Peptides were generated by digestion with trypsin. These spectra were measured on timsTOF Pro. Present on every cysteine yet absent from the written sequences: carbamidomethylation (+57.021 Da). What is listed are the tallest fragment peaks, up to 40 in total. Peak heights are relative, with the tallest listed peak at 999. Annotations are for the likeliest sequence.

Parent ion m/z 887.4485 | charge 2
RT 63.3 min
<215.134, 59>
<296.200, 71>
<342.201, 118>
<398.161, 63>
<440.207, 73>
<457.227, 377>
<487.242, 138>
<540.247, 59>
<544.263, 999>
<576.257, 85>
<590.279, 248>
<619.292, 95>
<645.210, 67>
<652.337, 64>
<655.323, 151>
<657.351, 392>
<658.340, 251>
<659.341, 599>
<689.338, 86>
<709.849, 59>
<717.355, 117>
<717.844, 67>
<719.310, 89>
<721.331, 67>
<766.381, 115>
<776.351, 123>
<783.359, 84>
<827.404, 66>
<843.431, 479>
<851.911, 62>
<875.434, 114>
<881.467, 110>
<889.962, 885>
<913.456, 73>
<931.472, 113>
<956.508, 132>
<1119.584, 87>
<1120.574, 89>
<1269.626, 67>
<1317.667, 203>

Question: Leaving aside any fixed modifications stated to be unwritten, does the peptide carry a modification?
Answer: No modification to report.

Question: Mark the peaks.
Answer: 487.242 -> y4 | 544.263 -> y5 | 657.351 -> y6 | 843.431 -> y7 | 956.508 -> y8 | 1119.584 -> y9 | 1317.667 -> y11 | 659.341 -> y11^2 | 766.381 -> y13^2 | 342.201 -> b3 | 457.227 -> b4 | 655.323 -> b6 | 931.472 -> b8 | 913.456 -> b8-18 | 1269.626 -> b11-18 | 215.134 -> a2 | 398.161 -> int. GPNE

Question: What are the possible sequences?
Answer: {"EIVDPTYLWIGPNEK": "99%"}

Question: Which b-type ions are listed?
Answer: b3, b4, b6 and b8.

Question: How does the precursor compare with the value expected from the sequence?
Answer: With a calculated m/z of 887.4565, the error comes to -9.0 ppm.

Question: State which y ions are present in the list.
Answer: y4, y5, y6, y7, y8, y9, y11 and y13.